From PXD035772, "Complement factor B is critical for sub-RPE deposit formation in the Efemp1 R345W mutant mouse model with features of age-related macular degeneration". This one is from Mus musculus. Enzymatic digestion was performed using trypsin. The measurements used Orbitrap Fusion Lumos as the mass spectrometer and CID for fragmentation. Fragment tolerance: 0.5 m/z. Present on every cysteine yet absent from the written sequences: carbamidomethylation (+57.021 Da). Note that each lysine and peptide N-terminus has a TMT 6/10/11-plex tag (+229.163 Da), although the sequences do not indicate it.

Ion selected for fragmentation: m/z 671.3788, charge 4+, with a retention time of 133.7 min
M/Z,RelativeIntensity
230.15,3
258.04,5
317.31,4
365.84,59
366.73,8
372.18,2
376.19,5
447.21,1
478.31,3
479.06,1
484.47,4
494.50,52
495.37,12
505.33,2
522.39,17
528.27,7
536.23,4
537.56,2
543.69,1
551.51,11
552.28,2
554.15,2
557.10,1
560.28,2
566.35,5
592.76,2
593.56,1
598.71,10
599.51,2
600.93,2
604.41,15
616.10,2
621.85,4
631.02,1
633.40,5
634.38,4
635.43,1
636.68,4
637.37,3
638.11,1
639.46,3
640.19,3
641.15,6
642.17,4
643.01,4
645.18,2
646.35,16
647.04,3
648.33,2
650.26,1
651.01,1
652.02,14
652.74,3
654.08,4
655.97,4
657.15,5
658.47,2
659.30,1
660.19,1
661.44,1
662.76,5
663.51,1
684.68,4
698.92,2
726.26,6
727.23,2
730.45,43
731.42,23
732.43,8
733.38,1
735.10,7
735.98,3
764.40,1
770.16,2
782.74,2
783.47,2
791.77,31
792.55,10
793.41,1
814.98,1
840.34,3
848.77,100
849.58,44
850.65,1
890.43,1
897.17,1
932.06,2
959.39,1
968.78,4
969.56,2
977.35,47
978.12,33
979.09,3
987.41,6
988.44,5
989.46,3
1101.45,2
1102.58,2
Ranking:
  KLEPSGPISTINPCPPCK, probability 0.99
PTMs: only the fixed ones
Molecular formula: C110[13C]12H203N26[15N]3O33S2
Theoretical neutral mass: 2681.4853 Da
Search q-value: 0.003
Labelled peaks: {"y4(2+)": 365.84, "y1": 376.19, "y6(2+)": 494.50, "y7(2+)": 551.51, "y3": 633.40, "y9(2+)": 658.47, "b9(2+)": 684.68, "y4": 730.45, "y4+i": 731.42, "b10(2+)": 735.10, "b11(2+)": 791.77, "b12(2+)": 848.77, "b14(2+)": 977.35, "y6": 987.41, "y6+i": 988.44}